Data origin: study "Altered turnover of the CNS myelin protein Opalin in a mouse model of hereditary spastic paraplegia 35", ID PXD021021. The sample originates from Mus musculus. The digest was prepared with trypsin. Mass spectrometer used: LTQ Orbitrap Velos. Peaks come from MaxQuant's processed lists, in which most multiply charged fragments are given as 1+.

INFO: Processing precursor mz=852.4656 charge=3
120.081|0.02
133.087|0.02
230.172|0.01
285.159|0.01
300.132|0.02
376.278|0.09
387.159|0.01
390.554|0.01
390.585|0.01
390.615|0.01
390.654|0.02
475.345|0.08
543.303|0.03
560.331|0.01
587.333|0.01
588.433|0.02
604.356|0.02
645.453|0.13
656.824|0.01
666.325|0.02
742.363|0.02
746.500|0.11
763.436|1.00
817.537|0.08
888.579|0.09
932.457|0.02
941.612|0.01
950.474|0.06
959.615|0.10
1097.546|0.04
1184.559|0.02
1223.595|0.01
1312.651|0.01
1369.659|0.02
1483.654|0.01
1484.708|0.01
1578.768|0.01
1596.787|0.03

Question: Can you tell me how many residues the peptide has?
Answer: It contains 25 residues.

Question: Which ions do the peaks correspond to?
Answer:
376.278,y1
475.345,y2
588.433,y3
645.453,y4
746.500,y5
817.537,y6
888.579,y7
959.615,y8
666.325,b6
950.474,b10
1097.546,b11
656.824,b14(2+)
1369.659,b15
742.363,b16(2+)
1596.787,b17
941.612,y8-H2O
932.457,b10-H2O
1223.595,b13-H2O
1578.768,b17-H2O
285.159,GNI internal
300.132,GAGN internal
120.081,imm. F
230.172,whole tag

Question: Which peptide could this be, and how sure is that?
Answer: EQASHLGGAVFSGAGNIAAATGLVK(+229.16)
ID confidence: 99%

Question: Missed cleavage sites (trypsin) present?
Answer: No missed cleavages.

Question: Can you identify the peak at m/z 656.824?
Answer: The signal at m/z 656.824 is annotated b14(2+): the first 14 residues (EQASHLGGAVFSGA), charge 2+.